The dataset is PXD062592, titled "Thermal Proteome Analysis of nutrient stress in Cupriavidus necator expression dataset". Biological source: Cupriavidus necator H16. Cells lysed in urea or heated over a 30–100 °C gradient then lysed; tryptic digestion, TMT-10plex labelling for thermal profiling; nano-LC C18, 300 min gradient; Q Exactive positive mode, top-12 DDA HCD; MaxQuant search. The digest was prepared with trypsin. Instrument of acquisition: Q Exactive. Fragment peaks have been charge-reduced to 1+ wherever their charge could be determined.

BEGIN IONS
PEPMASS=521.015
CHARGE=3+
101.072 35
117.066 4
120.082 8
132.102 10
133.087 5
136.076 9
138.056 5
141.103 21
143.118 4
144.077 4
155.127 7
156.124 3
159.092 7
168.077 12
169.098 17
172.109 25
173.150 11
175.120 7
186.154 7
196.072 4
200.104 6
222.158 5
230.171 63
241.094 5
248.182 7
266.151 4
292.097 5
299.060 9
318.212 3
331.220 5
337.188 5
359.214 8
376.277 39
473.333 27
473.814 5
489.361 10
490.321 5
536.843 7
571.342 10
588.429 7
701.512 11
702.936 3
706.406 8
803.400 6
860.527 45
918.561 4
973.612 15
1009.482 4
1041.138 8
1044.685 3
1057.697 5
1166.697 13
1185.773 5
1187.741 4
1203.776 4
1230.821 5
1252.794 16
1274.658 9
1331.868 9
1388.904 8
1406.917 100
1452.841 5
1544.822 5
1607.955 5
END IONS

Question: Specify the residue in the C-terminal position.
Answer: Lysine (K).

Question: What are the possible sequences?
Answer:
1) [TMT6plex]-TGK[TMT6plex]DIVIK[TMT6plex] [confident, 99%]

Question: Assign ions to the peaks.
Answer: 230.171 (intact tag); 331.220 (b1); 376.277 (y1); 489.361 (y2); 536.843 (b6^2+); 588.429 (y3); 701.512 (y4); 860.527 (b4); 973.612 (b5); 1185.773 (b7); 1230.821 (y7)

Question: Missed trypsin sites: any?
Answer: The number of missed sites is 1: after K3.

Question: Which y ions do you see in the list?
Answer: y1, y2, y3, y4 and y7.

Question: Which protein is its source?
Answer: Isocitrate dehydrogenase [NADP] (icd1, Q0K790), residues 271 to 278.

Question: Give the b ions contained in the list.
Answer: b1, b4, b5, b6 and b7.